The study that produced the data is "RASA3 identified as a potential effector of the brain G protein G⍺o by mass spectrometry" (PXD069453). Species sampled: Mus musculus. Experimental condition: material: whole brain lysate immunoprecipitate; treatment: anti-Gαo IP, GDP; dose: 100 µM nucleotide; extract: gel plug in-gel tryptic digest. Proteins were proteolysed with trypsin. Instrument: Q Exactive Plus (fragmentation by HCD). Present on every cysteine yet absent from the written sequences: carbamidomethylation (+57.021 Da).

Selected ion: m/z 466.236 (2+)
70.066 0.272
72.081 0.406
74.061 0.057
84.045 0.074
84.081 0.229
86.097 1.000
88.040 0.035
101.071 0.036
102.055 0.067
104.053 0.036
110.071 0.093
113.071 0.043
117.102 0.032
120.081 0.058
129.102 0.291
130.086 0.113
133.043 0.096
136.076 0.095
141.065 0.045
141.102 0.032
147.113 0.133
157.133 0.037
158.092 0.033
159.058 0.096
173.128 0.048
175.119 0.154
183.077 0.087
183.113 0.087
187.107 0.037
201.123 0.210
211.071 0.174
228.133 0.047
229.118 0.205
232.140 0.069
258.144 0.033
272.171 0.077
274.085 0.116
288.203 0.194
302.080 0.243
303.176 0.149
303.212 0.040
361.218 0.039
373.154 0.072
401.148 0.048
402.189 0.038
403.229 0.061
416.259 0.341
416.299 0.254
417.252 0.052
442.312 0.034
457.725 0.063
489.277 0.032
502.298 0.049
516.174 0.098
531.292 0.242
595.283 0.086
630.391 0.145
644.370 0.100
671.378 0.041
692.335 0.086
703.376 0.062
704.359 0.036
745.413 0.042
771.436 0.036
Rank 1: [Delta:H(2)C(2)]-CDVDIRK
ID confidence: good
Also possible: nothing close
PTMs: an acetaldehyde adduct on the N-terminus
Calculated mass: 930.4593 Da
Order not fixed by the main ion series: none
Marked peaks:
72.081: Imm-V
84.081: Imm-K-NH3
86.097: Imm-L/I
88.040: Imm-D
129.102: y1-H2O
130.086: y1-NH3
133.043: Imm-C(cam)
147.113: y1
159.058: a1
274.085: a2
302.080: b2
303.212: y2
373.154: a3
401.148: b3
416.299: y3
457.725: precursor-NH3^2
516.174: b4
630.391: y5
745.413: y6